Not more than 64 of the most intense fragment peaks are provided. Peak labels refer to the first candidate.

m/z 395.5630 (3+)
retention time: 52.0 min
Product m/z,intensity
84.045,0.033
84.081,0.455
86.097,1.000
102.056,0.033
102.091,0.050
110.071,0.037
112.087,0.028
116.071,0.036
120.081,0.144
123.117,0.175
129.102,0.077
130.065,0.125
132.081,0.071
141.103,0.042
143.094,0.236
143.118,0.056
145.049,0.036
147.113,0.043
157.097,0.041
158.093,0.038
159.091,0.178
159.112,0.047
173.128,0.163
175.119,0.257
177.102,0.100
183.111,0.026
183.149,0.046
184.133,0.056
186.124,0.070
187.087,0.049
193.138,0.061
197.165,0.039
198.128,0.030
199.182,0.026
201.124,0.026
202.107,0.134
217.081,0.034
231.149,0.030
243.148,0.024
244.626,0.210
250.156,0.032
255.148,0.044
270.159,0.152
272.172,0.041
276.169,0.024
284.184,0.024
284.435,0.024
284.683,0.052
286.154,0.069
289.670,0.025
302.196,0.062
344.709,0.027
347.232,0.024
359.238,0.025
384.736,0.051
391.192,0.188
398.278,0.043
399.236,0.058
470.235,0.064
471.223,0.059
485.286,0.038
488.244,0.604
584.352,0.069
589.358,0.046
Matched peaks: 84.05 is immonium E-H2O | 84.08 is immonium K-NH3 | 86.10 is immonium L/I | 102.06 is immonium E | 112.09 is immonium R-NH3 | 141.10 is b2-H2O²⁺ | 158.09 is y1-NH3 | 159.09 is immonium W | 175.12 is y1 | 186.12 is b1 | 217.08 is internal SE | 244.63 is y4²⁺ | 286.15 is y2-H2O | 391.19 is y3 | 398.28 is b3 | 399.24 is internal LVW | 470.24 is y4-H2O | 471.22 is y4-NH3 | 488.24 is y4 | 584.35 is b4
Top hit: (cam)-KLVWIPSER
Certainty: low
Other candidates: K(cam)LVWIPSER [very low]
Positional isomers that this scan does not fully resolve.
Measured neutral mass: 1183.667 Da

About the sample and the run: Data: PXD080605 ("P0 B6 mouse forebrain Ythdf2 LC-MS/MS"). The analysed material came from Mus musculus. Protease: trypsin. Spectra from Q Exactive Plus, fragmentation method HCD.